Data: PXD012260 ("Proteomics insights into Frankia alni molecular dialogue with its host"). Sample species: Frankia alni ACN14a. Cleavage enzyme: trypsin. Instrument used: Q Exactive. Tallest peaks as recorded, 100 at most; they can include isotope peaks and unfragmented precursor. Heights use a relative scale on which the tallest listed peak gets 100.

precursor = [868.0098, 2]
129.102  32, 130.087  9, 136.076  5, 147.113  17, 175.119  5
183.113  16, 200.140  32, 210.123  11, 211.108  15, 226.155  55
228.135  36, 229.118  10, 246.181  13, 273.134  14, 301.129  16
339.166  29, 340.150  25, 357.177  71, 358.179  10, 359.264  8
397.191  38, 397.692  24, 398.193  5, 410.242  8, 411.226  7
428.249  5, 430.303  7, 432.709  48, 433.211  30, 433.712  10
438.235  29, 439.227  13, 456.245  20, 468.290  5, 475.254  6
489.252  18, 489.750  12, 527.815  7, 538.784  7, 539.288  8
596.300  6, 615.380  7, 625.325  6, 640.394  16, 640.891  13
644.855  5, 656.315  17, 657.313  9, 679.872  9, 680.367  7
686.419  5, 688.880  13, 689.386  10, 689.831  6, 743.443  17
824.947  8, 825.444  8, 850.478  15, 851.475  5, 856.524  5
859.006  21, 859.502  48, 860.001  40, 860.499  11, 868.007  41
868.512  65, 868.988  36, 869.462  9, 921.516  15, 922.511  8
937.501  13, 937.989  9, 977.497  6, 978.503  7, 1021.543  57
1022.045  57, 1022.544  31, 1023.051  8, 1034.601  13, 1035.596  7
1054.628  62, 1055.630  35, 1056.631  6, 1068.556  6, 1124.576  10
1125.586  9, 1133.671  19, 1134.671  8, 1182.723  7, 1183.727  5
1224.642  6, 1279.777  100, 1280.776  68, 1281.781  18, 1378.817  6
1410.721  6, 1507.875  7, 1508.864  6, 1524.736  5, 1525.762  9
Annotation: 147.113 is y1 | 246.181 is y2 | 359.264 is y3 | 430.303 is y4 | 615.380 is y6 | 686.419 is y7 | 743.443 is y8 | 856.524 is y9 | 1054.628 is y11 | 527.815 is y11++ | 1182.723 is y12 | 1279.777 is y13 | 640.394 is y13++ | 1507.875 is y15 | 228.135 is b2 | 357.177 is b3 | 456.245 is b4 | 688.880 is b14++ | 129.102 is y1-H2O | 130.087 is y1-NH3 | 210.123 is b2-H2O | 211.108 is b2-NH3 | 339.166 is b3-H2O | 340.150 is b3-NH3 | 438.235 is b4-H2O | 644.855 is b13-NH3++ | 679.872 is b14-H2O++ | 200.140 is a2 | 428.249 is a4 | 859.006 is precursor-H2O++ | 859.502 is precursor-NH3++ | 868.007 is precursor++ | 226.155 is internal PK | 229.118 is internal VE | 358.179 is b3 13C | 640.891 is y13++ 13C | 680.367 is b14-H2O++ 13C | 689.386 is b14++ 13C | 860.001 is precursor-NH3++ 13C | 860.499 is precursor-NH3++ 13C2 | 868.512 is precursor++ 13C | 1055.630 is y11 13C | 1056.631 is y11 13C2 | 1183.727 is y12 13C | 1280.776 is y13 13C | 1281.781 is y13 13C2
ID: QVEVPKPTIGAGQALVK
P(correct): 0.99
Alternative assignments: nothing close
Mods: none
Elemental formula: C78H135N21O23
Mass error: +0.6 ppm
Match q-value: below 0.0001
Protein's organism: Frankia alni
Order taken from the database: Q1-V2, P7-T8, G12-Q13
Apparently also in the isolation window: HYQGAVHALVDGEVGPTTWNHLAK, charge 3, m/z 867.44; its peaks: 301.129 is b2 | 468.290 is y4 | 656.315 is b6 | 869.462 is y7 | 977.497 is b9 | 1524.736 is y14